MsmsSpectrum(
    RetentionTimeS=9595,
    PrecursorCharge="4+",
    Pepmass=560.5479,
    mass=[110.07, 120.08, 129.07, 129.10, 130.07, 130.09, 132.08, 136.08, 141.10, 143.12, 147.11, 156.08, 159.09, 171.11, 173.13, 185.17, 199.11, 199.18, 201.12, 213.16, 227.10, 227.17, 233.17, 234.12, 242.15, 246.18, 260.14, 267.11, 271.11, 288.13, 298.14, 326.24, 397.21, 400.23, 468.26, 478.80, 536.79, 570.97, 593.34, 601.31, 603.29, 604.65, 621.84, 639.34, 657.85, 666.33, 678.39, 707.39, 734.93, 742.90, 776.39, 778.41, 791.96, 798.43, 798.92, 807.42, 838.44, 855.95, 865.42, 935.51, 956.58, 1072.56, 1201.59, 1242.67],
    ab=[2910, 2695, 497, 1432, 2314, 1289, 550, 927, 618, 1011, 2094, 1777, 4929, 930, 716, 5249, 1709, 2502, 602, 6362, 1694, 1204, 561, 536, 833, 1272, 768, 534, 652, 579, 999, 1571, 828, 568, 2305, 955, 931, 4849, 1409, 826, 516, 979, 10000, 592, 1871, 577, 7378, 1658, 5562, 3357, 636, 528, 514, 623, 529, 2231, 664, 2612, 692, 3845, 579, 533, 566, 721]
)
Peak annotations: 156.08 y1 +H | 935.51 y8 | 468.26 y8(2+) | 1072.56 y9 +H | 536.79 y9(2+) | 601.31 y10(2+) +E | 657.85 y11(2+) +I | 707.39 y12(2+) +V | 742.90 y13(2+) +A | 807.42 y14(2+) +E | 855.95 y15(2+) +P | 570.97 y15(3+) | 604.65 y16(3+) +T | 129.07 b2 +AG | 242.15 b3 +L | 798.43 y14-H2O(2+) | 798.92 y14-NH3(2+) | 298.14 PEA internal | 397.21 PEAV internal | 639.34 PEAVIE internal | 110.07 imm. H | 159.09 imm. W
Candidate: AGLWTPEAVIEHPDAVRQLH (99%)
Modifications: none
Theoretical neutral mass: 2238.1546 Da
Explained intensity: 36%
Bond coverage: 12 of 19
Protein match: S-methylmethionine--homocysteine S-methyltransferase BHMT2 (BHMT2, Q9H2M3)
Precursor neutral mass: 2238.162 Da
Stretches of unproven order: A1-G2, P13-L19

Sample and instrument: In terms of species, the sample is from Homo sapiens. The sample: method: Q Exactive, LC-MS/MS. MS2 fragmentation method: HCD.